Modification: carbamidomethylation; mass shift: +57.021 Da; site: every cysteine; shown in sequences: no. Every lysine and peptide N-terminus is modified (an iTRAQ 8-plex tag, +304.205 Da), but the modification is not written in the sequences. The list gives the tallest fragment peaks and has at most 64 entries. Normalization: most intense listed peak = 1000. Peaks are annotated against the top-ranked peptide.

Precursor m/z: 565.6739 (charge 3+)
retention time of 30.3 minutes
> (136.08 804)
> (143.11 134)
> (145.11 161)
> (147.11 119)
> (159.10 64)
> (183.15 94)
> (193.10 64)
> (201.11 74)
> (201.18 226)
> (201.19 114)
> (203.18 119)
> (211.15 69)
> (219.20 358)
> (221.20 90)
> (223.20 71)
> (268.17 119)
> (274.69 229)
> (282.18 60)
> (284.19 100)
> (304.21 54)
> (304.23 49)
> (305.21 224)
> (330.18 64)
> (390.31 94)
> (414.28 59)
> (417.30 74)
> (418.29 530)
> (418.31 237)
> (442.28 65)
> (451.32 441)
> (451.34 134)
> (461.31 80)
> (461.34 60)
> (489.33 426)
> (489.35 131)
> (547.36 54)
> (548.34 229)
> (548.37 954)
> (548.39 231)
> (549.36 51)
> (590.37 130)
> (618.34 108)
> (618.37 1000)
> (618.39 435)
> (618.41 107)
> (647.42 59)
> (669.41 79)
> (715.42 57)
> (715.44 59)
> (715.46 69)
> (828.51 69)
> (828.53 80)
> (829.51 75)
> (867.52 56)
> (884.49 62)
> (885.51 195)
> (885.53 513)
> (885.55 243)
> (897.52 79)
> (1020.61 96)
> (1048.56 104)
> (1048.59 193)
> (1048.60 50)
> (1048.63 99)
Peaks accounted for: 451.32: y1 | 548.37: y2 | 274.69: y2++ | 867.52: y5 | 418.29: b1 | 489.33: b2 | 618.37: b3 | 715.44: b4 | 828.51: b5 | 885.53: b6 | 1048.60: b7 | 390.31: a1 | 461.34: a2 | 136.08: imm(Y) | 305.21: whole tag
Interpretation: LAEPLGYVPK
Confidence: very strong
Theoretical neutral mass: 1694.0228 Da
Mass error: -13.5 ppm
Share of listed intensity explained: 49%
Bond coverage: 9 of 9
Observed mass: 1694.000 Da

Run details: This one is from Arachis hypogaea. The sample: run type: fraction series; material: shell; extract: high-pH reversed-phase peptide fraction; itraq channels: mixed treatment conditions. Protein cleavage by trypsin. Run on TripleTOF 5600.